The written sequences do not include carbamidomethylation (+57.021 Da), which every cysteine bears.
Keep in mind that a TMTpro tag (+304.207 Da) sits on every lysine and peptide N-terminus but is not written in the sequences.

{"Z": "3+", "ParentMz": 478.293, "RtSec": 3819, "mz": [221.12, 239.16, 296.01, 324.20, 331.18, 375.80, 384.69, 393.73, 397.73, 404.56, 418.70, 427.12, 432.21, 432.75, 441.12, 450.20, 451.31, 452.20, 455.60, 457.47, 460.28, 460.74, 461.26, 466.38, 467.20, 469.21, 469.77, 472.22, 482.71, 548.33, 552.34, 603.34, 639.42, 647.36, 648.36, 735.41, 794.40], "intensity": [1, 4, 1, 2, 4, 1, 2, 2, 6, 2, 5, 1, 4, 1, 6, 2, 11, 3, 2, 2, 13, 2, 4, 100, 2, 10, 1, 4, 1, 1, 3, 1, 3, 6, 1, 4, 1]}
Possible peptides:
  ATAVFSTK (very likely)
Modifications: only the fixed ones; Elemental formula: C53[13C]14H111N11[15N]4O18; Theoretical neutral mass: 1431.8583 Da; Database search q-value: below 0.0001; Protein match: serine-type D-Ala-D-Ala carboxypeptidase (KY5_3489c, A0A291QAI1); Observed mass: 1431.857 Da; Order not fixed by the main ion series: A1-V4
Marked peaks: y_4++ 393.73 | b_5++ 397.73 | b_6-H2O++ 432.21 | y_1 451.31 | y_1 isotope 452.20 | b_2-NH3 460.28 | y_2 552.34 | y_3 639.42 | b_4 647.36 | b_4 isotope 648.36

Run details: The biological material was derived from Streptomyces formicae. Sample details: material: whole-cell biomass; medium: SFM agar; time: 5 days growth. For digestion, trypsin was used. Measured on Orbitrap Eclipse (CID). Low-resolution MS/MS; allow 0.5 m/z on fragment masses.